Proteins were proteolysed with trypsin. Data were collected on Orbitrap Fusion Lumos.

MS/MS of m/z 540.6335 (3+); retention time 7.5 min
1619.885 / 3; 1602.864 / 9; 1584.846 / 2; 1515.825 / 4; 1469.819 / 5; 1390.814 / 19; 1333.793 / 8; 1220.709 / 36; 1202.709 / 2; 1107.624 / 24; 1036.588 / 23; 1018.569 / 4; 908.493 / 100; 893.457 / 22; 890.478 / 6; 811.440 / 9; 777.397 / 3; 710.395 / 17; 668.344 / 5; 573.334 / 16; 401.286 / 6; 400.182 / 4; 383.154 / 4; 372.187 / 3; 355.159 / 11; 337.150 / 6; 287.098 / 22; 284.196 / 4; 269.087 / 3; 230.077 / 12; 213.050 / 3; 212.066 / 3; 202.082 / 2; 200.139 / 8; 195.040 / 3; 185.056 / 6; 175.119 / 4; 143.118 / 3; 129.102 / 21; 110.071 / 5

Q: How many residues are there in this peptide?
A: It contains 15 residues.

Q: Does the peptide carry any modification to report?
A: Nope.

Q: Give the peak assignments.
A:
110.071: H immonium
175.119: y1+
200.139: internal-AK
202.082: a2+
212.066: b2-H2O+
213.050: b2-NH3+
230.077: b2+
269.087: b3-H2O+
284.196: internal-GLL
287.098: b3+
372.187: a4+
383.154: b4-NH3+
400.182: b4+
401.286: y3+
573.334: y5+
710.395: y6+
811.440: y7+
890.478: y8-H2O+
908.493: y8+
1018.569: y9-H2O+
1036.588: y9+
1107.624: y10+
1220.709: y11+
1333.793: y12+
1390.814: y13+
1619.885: precursor+

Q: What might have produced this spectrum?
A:
  DNGLLAKPTHGDIIR - confident

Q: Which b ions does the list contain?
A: b2, b3 and b4.